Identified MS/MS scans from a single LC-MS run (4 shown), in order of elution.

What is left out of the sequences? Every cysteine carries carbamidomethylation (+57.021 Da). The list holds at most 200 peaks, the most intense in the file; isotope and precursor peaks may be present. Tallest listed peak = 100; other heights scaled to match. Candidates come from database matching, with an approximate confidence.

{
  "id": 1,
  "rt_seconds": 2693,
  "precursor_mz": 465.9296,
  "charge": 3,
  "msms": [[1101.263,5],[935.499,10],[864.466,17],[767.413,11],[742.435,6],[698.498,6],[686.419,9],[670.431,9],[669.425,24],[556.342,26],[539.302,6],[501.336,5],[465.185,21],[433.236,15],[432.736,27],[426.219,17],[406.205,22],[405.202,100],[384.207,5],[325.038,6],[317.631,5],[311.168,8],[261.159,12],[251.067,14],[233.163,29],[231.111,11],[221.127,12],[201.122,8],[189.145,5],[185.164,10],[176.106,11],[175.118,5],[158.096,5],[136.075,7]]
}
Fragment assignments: {"175.118": "y1 +R", "426.219": "y4 +GHG", "539.302": "y5 +L", "767.413": "y7 +DL", "384.207": "y7^2", "864.466": "y8 +P", "432.736": "y8^2", "935.499": "y9 +A", "231.111": "b2-18", "221.127": "a2", "433.236": "y8^2 isotope"}
First choice: FTVIAPDLLGHGR (prob. 99%)
Mods: none; Theoretical neutral mass: 1394.7670 Da; Protein match: Alpha/beta hydrolase fold protein (MSMEI_2677, I7FC89); Neutral mass: 1394.767 Da; Residues whose order the peaks leave open: F1-I4, D7-L8, G10-G12

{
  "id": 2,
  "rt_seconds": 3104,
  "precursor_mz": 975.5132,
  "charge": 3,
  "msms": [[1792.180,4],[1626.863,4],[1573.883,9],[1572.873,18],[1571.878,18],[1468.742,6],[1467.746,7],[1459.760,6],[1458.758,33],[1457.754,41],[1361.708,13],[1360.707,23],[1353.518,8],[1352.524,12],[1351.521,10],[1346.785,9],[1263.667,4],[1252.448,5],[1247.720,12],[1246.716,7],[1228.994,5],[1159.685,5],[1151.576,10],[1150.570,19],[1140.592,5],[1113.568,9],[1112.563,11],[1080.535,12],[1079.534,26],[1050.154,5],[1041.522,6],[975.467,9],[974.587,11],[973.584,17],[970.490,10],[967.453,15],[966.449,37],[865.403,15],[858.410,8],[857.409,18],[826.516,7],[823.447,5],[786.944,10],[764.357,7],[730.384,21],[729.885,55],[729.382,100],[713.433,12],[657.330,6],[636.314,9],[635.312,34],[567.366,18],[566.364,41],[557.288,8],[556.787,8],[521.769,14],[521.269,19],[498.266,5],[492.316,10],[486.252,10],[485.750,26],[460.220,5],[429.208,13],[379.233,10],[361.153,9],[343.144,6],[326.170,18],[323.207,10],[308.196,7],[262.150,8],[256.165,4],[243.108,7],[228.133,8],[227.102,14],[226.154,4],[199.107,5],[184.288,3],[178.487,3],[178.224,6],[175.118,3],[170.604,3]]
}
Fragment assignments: {"175.118": "y1 +R", "262.150": "y2 +S", "635.312": "y5 +PFE", "764.357": "y6 +E", "865.403": "y7 +T", "966.449": "y8 +T", "1079.534": "y9 +I", "1150.570": "y10 +A", "1360.707": "y12 +PL", "1457.754": "y13 +P", "729.382": "y13^2", "243.108": "b3 +NAG", "657.330": "b7", "857.409": "b9 +EA", "429.208": "b9^2", "970.490": "b10 +L", "485.750": "b10^2", "1041.522": "b11 +A", "521.269": "b11^2", "1112.563": "b12 +A", "556.787": "b12^2", "1467.746": "b15 +INQ", "199.107": "internal-EP-28", "227.102": "internal-EP", "228.133": "internal-IN", "256.165": "internal-ALA", "308.196": "internal-PPL", "379.233": "internal-PPLA", "492.316": "internal-PPLAI", "486.252": "b10^2 isotope", "521.769": "b11^2 isotope", "557.288": "b12^2 isotope", "636.314": "y5 isotope", "729.885": "y13^2 isotope", "730.384": "y13^2 2nd isotope", "858.410": "b9 isotope", "967.453": "y8 isotope", "1080.535": "y9 isotope", "1113.568": "b12 isotope", "1151.576": "y10 isotope", "1361.708": "y12 isotope", "1458.758": "y13 isotope", "1459.760": "y13 2nd isotope", "1468.742": "b15 isotope"}
First choice: NAGKTNAEALAAINQPPLAITTEPFESR (prob. 99%)
Mods: none; Theoretical neutral mass: 2923.5039 Da; Protein match: cytochrome-c oxidase (ctaC, I7GD63); Neutral mass: 2923.518 Da; Residues whose order the peaks leave open: N1-G3, K4-A7, E8-A9, I13-Q15, P17-L18, P24-E26
Probable co-eluting peptide: DCGCKPCICTVPEVSSVFIFPPKPK, 3+, precursor 974.81. Ions: y5 566.364, y6 713.433, y7 826.516, y8 973.584, y10 1159.685, y11 1246.716, b10 1252.448, b11 1351.521, y14 1571.878

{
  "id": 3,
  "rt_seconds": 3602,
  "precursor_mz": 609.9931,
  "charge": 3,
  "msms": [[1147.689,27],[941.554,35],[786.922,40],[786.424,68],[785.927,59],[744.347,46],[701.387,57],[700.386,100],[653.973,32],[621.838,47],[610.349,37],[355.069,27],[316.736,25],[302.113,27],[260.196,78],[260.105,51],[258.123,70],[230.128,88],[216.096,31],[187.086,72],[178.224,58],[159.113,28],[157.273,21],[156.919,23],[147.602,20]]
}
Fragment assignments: {"260.196": "y2 +LK", "700.386": "y6", "621.838": "y10^2", "785.927": "y13^2 +NTI", "258.123": "b2 +AW", "230.128": "a2", "216.096": "internal-NT", "302.113": "internal-WD", "701.387": "y6 isotope", "786.424": "y13^2 isotope", "786.922": "y13^2 2nd isotope"}
First choice: AWNTIWDLKPDIDLK (prob. 90%)
Mods: none; Theoretical neutral mass: 1826.9567 Da; Protein match: Extracellular solute-binding protein (MSMEI_2889, I7FKV9); Neutral mass: 1826.957 Da; Residues whose order the peaks leave open: A1-W2, N3-I5, W6-K9, P10-D13, L14-K15

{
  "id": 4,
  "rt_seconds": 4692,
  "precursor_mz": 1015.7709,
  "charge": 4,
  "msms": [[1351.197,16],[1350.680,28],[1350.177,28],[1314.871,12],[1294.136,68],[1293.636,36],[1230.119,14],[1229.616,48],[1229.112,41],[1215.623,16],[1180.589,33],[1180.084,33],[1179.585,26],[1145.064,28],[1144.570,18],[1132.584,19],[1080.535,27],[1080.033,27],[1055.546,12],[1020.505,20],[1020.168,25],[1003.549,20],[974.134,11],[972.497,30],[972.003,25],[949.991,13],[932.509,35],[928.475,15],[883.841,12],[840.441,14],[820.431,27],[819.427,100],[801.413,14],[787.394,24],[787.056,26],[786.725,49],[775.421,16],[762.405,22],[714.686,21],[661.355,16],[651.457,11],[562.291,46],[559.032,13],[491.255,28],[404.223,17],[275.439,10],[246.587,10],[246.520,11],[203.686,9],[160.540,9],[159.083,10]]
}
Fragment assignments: {"404.223": "y3 +QTR", "491.255": "y4 +S", "562.291": "y5 +A", "661.355": "y6 +V", "762.405": "y7 +T", "819.427": "y8 +G", "932.509": "y9 +L", "1003.549": "y10 +A", "1132.584": "y11 +E", "775.421": "b14^2", "972.003": "b17^2 +ETY", "1080.033": "b19^2 +TD", "1179.585": "b21^2 +QA", "786.725": "b21^3", "1229.112": "b22^2 +V", "1293.636": "b23^2 +E", "1350.177": "b24^2 +L", "801.413": "y8-18", "787.056": "b21^3 isotope", "787.394": "b21^3 2nd isotope", "820.431": "y8 isotope", "972.497": "b17^2 isotope", "1080.535": "b19^2 isotope", "1180.084": "b21^2 isotope", "1180.589": "b21^2 2nd isotope", "1229.616": "b22^2 isotope", "1230.119": "b22^2 2nd isotope", "1294.136": "b23^2 isotope", "1350.680": "b24^2 isotope"}
First choice: LRNQPALEEAATRVETYTDQAVELTQEALGTVASQTR (prob. 90%)
Mods: none; Theoretical neutral mass: 4059.0509 Da; Protein match: HBHA-like protein (MSMEG_0919, Q3I5Q7); Neutral mass: 4059.054 Da; Residues whose order the peaks leave open: L1-V14, E15-Y17, T18-D19, Q20-A21, T25-Q26, Q35-R37

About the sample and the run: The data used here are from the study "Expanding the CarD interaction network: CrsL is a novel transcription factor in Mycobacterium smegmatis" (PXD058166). The material is from Mycolicibacterium smegmatis. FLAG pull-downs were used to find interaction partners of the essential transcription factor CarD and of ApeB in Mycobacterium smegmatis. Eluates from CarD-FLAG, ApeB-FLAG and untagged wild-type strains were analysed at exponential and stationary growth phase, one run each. Conditions of this sample: material: cells; genotype: ApeB-FLAG; treatment: anhydrotetracycline induction; dose: 10 ng/mL anhydrotetracycline; time: stationary phase (24 h); medium: Middlebrook 7H9 with 0.2% glycerol and 0.05% Tween 80; extract: anti-FLAG immunoprecipitation eluate. Proteins were cut into peptides with trypsin. The measurements used Orbitrap Fusion Lumos as the mass spectrometer and HCD for fragmentation.